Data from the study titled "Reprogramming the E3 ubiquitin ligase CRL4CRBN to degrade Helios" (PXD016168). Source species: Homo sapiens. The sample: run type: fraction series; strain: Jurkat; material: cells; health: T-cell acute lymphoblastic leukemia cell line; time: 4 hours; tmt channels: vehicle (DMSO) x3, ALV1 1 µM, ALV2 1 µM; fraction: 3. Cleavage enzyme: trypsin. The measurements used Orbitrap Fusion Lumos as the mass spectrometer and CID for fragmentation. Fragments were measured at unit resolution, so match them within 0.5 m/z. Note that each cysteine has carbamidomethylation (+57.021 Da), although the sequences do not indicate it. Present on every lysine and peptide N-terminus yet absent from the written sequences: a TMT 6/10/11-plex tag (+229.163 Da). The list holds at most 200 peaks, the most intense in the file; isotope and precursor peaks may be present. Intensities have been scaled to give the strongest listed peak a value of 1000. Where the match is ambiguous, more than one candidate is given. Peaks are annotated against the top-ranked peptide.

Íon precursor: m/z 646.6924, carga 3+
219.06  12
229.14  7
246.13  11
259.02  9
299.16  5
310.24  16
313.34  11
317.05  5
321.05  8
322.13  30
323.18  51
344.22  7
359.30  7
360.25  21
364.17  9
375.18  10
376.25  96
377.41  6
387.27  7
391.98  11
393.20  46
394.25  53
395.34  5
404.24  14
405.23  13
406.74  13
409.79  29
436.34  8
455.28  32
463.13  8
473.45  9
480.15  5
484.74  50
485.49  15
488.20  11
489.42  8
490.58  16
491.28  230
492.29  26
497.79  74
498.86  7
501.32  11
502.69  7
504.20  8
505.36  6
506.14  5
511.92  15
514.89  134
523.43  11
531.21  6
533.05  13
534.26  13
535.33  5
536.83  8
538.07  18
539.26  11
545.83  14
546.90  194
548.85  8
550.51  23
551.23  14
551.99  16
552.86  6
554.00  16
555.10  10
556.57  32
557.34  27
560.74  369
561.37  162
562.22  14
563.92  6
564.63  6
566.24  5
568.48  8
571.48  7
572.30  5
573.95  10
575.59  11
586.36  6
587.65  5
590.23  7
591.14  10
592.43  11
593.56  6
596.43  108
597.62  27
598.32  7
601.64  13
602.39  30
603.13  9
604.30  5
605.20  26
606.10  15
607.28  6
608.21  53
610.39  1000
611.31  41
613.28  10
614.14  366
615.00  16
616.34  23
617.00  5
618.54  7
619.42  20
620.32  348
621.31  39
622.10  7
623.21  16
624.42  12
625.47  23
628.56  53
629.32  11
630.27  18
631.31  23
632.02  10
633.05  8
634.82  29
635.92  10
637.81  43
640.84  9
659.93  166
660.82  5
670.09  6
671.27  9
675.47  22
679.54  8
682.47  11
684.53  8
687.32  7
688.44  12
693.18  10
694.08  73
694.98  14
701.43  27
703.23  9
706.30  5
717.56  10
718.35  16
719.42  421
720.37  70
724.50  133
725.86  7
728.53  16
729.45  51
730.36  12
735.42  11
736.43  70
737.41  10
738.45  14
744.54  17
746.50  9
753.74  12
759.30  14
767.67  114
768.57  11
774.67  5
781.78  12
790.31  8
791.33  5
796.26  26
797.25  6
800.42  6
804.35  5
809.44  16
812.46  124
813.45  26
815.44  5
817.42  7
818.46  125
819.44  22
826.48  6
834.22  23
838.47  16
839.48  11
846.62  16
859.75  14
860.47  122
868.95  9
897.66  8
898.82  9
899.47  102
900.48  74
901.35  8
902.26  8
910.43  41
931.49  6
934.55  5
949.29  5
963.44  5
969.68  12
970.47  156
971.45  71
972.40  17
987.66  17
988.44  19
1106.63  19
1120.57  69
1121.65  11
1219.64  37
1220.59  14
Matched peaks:
y1 376.25
y2 491.28
y3 620.32
y4 719.42
y5 818.46
y5++ 409.79
y7++ 514.89
b4 616.34
b5 729.45
b6 910.43
b8 1120.57
b8++ 560.74
b9 1219.64
b9++ 610.39
b10++ 659.93
b11++ 724.50
y3-H2O 602.39
y8-H2O++ 596.43
b6-H3PO4 812.46
b7-H3PO4++ 455.28
b11-H3PO4++ 675.47
p-H3PO4+++ 614.14
y1 isotope 377.41
y2 isotope 492.29
y3 isotope 621.31
y4 isotope 720.37
b5 isotope 730.36
b6-H3PO4 isotope 813.45
y5 isotope 819.44
b9 isotope 1220.59
Best hit: SAIDLT[Phospho]PIVVEDK, probability 98%
Modified residues: phosphorylation on T6
Formula: C78[13C]8H147N16[15N]2O29P
Precursor error: +1.3 ppm
Matched intensity: 56%
Source protein: Chromodomain-helicase-DNA-binding protein 4 (CHD4, Q14839)
Position in protein: 1648-1660
Taxon: Homo sapiens
Measured neutral mass: 1937.055 Da
Residues whose order the peaks leave open: S1-D4, P7-I8